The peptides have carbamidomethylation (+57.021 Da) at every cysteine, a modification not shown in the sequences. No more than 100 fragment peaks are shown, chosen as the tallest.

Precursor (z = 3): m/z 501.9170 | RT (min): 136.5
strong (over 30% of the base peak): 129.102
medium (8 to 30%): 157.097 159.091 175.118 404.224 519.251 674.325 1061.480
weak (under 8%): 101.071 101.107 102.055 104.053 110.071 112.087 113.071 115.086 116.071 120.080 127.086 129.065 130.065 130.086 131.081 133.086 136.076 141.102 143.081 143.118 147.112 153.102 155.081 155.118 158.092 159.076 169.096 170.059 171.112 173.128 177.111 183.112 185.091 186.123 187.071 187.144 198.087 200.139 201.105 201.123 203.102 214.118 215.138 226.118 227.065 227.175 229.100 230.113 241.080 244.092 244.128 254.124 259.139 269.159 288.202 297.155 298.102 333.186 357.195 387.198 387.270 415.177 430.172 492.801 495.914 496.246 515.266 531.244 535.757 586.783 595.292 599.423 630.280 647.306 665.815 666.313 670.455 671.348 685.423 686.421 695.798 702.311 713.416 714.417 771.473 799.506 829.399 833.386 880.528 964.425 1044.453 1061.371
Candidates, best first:
1) GVSAKPMWQDAGTR, probability 99%
Mods: none
Molecular formula: C64H102N20O20S
Share of listed intensity explained: 70%
Cleavages seen: 11 of 13
Ions assigned:
- 175.118: y1
- 333.186: y3
- 404.224: y4
- 519.251: y5
- 647.306: y6
- 833.386: y7
- 964.425: y8
- 1061.480: y9
- 531.244: y9(2+)
- 595.292: y10(2+)
- 674.325: y12(2+)
- 157.097: b2
- 244.128: b3
- 671.348: b7
- 158.092: y1-NH3
- 259.139: y2-NH3
- 387.198: y4-NH3
- 630.280: y6-NH3
- 1044.453: y9-NH3
- 586.783: y10-NH3(2+)
- 665.815: y12-NH3(2+)
- 226.118: b3-H2O
- 297.155: b4-H2O
- 129.102: a2
- 495.914: parent-H2O(3+)
- 129.065: int(AG)
- 131.081: int(SA-CO)
- 159.076: int(SA)
- 187.071: int(DA)
- 200.139: int(AK)
- 201.105: int(PM-CO)
- 229.100: int(PM)
- 230.113: int(AGT)
- 244.092: int(QD)
- 357.195: int(KPM)
- 415.177: int(PMW)
- 430.172: int(WQD)
- 101.071: imm Q
- 101.107: imm K
- 104.053: imm M
- 112.087: imm R-NH3
- 159.091: imm W
- 496.246: parent-H2O(3+) iso1

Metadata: The sample under study is from Brugia malayi. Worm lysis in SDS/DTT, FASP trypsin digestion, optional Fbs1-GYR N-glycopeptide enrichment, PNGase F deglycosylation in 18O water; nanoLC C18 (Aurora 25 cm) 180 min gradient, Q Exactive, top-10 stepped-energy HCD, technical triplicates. Sample details: material: whole worms; time: adult male; treatment: PNGase F deglycosylation in 18O water; extract: total tryptic peptides (no enrichment). enzyme=trypsin. The peptides were measured on Q Exactive.